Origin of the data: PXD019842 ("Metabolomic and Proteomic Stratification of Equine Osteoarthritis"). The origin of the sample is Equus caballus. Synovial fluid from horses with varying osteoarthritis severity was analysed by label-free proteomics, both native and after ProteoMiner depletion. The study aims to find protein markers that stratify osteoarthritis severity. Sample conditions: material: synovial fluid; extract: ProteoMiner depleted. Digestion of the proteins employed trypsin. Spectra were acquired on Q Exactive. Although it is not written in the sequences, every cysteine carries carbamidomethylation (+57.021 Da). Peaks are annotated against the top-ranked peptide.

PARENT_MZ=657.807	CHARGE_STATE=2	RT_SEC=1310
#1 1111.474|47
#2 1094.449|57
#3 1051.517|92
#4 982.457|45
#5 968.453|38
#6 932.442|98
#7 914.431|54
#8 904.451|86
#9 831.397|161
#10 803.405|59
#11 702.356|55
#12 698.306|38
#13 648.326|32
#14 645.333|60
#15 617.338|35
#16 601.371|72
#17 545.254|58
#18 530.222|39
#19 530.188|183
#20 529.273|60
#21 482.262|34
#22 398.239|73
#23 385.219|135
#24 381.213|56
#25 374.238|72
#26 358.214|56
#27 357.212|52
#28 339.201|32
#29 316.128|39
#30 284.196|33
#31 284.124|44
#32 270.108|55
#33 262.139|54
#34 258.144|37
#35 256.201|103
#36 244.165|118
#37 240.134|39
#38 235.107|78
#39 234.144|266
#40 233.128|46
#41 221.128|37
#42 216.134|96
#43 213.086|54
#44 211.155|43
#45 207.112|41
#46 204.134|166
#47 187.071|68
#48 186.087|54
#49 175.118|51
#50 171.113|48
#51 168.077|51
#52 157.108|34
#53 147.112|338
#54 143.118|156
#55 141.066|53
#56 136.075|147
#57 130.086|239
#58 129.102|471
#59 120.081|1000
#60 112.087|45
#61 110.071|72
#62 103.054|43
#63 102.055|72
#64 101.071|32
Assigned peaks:
- F immonium, 120.081
- y1-H2O, 129.102
- y1, 147.112
- y1-NH3, 130.086
- y2, 204.134
- b11-NH3, 1094.449
- b2, 186.087
- b2-H2O, 168.077
- b11, 1111.474
- y10, 982.457
- b3-NH3, 316.128
- y7, 698.306
- a1, 101.071
Potential peptides:
  QGFGNIATNADGK plus a sodium ion in place of a proton (+21.982 Da), site not determined (weak, 40%)
Neutral mass: 1313.599 Da